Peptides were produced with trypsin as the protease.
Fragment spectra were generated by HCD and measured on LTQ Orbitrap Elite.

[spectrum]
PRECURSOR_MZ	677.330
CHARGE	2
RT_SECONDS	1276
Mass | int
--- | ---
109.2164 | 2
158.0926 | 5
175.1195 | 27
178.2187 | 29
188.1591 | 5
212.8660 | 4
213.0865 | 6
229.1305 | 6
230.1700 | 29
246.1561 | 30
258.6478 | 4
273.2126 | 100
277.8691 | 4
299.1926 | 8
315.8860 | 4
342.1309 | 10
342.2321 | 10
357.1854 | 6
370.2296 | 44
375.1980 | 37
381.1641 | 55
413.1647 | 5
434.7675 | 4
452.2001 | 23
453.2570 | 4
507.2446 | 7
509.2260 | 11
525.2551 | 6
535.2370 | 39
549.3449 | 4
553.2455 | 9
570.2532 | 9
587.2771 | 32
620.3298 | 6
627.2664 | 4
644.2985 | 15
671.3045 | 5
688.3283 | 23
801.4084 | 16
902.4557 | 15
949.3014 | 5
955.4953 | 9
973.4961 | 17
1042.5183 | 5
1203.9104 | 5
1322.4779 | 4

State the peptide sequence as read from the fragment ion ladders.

Precursor record: m/z 677.330 | charge 2+ | neutral mass 1352.645 Da.

y series, read from the C-terminus, beginning at water plus a proton (19.018):
y1 175.1195: +156.1017 = R
y2 246.1561: +71.0366 = A
y3 375.1980: +129.0419 = E
y5 587.2771: +212.0791 = maybe D + P; order not shown
y6 688.3283: +101.0512 = T
y7 801.4084: +113.0801 = L/I
y8 902.4557: +101.0473 = T
y9 973.4961: +71.0404 = A
The last y ion falls 380.16 short of MH+, which corresponds to C(+47.98) with the terminal +229.16

b series, reading in from the N-terminus, initial value a proton (1.007):
b1 381.1641: +380.1568 = C(+47.98) with the terminal +229.16
b2 452.2001: +71.0360 = A
b3 553.2455: +101.0454 = T

Sequence with mass gaps: [TMT6plex]-C[Trioxidation]ATLT[212.0791 Da]EAR. Mass does not tell L from I, so L stands for either.

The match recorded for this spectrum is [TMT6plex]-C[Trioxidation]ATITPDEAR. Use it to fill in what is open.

212.0791: PD, 212.080 by calculation
Its calculated mass is 1352.644 Da, and the precursor gives 1352.645.

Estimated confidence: 0.90
Peak assignments: b(1) = 381.1641, b(3)-H2O = 535.2370, y(3) = 375.1980, y(5) = 587.2771, y(2) = 246.1561, cleaved tag = 230.1700, y(1) = 175.1195, y(6) = 688.3283, b(2) = 452.2001, y(9) = 973.4961, y(7) = 801.4084, y(8) = 902.4557, int. PDE = 342.1309, y(5)-NH3 = 570.2532, b(3) = 553.2455, int. PD = 213.0865, a(3) = 525.2551, y(3)-H2O = 357.1854, y(2)-NH3 = 229.1305, y(1)-NH3 = 158.0926, int. PDEA = 413.1647, y(6)-NH3 = 671.3045